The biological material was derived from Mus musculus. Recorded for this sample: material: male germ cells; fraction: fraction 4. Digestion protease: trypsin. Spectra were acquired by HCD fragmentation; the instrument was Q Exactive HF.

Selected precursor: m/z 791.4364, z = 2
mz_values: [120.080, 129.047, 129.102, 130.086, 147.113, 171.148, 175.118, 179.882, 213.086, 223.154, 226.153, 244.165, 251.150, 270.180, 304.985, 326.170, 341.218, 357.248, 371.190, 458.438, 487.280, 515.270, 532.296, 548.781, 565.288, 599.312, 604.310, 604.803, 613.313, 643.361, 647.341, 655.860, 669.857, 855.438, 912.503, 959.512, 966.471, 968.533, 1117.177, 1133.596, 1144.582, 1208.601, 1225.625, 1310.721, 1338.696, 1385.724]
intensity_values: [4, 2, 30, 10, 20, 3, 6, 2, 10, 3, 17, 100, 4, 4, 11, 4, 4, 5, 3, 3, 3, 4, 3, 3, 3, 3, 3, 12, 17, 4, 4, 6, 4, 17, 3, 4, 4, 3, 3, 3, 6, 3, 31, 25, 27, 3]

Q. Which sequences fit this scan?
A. RPNFKPDIQEIPK - firm

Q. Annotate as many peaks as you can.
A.
- 147.11: y1
- 244.17: y2
- 357.25: y3
- 515.27: b4
- 643.36: b5
- 855.44: b7
- 968.53: b8
- 1225.63: b10
- 613.31: b10^2
- 1338.70: b11
- 669.86: b11^2
- 129.10: y1-H2O
- 130.09: y1-NH3
- 226.15: y2-H2O
- 1310.72: y11-H2O
- 655.86: y11-H2O^2
- 1208.60: b10-NH3
- 604.31: b10-H2O^2
- 604.80: b10-NH3^2
- 213.09: int(PD)
- 326.17: int(PDI)
- 371.19: int(IQE)
- 120.08: immonium F
Further peaks fit a co-eluting peptide: VVAAVSHELITSTTR/2 at m/z 792.44, with y1 175.12, b3 270.18, b4 341.22, y5 565.29, y10 1144.58, y13 1385.72